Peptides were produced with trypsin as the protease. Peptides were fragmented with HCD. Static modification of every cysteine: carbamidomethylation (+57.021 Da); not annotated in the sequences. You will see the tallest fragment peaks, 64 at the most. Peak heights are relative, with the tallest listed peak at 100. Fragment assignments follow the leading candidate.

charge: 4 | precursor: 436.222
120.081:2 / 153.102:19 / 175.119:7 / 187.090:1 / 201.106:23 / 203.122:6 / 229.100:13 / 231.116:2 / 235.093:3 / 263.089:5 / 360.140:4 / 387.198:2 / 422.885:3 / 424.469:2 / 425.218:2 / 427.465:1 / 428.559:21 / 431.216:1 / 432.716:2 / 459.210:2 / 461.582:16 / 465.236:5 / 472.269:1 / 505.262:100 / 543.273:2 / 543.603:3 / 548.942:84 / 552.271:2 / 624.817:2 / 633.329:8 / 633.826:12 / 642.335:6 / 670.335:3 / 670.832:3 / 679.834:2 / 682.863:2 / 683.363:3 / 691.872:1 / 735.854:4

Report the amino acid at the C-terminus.
It is arginine (R).

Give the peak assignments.
175.12 → y1+
201.11 → a2+
203.12 → internal-MV-CO
229.10 → b2+
231.12 → internal-MV
235.09 → internal-MM-CO
263.09 → internal-MM
360.14 → b3+
387.20 → y3+
428.56 → y11+++
431.22 → a4+
459.21 → b4+
461.58 → y12+++
465.24 → y8++
505.26 → y13+++
543.27 → internal-PGMTR
548.94 → y14+++
633.33 → y11-H2O++
633.83 → y11-NH3++
642.34 → y11++
682.86 → y12-H2O++
683.36 → y12-NH3++
691.87 → y12++

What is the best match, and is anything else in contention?
PMMVPTRPGMTRPDR, 99%

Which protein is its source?
U1 small nuclear ribonucleoprotein C (SNRPC, P09234), residues 145 to 159.

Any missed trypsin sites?
None present.